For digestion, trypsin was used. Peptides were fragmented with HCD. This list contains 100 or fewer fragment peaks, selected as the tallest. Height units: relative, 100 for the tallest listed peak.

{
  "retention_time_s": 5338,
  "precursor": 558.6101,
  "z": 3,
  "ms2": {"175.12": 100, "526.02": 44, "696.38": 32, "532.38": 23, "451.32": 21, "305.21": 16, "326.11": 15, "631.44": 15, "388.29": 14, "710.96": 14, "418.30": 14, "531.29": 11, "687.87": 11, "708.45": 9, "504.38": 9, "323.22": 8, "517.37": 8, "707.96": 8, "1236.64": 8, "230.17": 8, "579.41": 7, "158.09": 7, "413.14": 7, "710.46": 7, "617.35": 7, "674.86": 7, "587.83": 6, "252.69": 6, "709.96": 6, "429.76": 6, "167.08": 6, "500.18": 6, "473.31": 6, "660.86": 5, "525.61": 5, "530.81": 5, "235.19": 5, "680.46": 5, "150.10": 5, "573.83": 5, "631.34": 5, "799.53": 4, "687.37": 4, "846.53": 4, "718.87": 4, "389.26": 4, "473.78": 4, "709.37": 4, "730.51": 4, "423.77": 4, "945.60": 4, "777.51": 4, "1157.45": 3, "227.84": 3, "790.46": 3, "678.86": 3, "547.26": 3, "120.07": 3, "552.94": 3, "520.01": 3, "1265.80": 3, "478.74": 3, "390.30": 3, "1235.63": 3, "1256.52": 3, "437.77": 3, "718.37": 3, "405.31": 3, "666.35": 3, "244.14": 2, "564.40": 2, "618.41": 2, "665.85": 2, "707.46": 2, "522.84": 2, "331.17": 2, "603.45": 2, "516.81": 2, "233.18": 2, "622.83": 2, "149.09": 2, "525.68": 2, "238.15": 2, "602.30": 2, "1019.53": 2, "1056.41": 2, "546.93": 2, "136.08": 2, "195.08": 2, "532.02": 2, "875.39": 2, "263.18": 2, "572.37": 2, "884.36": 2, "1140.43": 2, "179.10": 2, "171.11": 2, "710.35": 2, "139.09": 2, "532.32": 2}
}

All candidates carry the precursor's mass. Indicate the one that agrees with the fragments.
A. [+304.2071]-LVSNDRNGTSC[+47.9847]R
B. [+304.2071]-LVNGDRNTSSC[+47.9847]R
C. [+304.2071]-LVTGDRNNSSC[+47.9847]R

C, namely [+304.2071]-LVTGDRNNSSC[+47.9847]R.

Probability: 90%
Peak labels: y(1) at 175.12 | y(2) at 326.11 | y(3) at 413.14 | y(4) at 500.18 | y(7) at 884.36 | y(9) at 1056.41 | y(10) at 1157.45 | y(11) at 1256.52 | b(1) at 418.30 | b(2) at 517.37 | b(3) at 618.41 | b(5) at 790.46 | b(6)^2 at 473.78 | b(7)^2 at 530.81 | b(8)^2 at 587.83 | b(9)^2 at 631.34 | b(10)^2 at 674.86 | y(1)-NH3 at 158.09 | y(10)-NH3 at 1140.43 | b(9)-NH3^2 at 622.83 | b(10)-H2O^2 at 665.85 | b(10)-NH3^2 at 666.35 | a(1) at 390.30 | prec-NH3^3 at 552.94 | whole tag at 305.21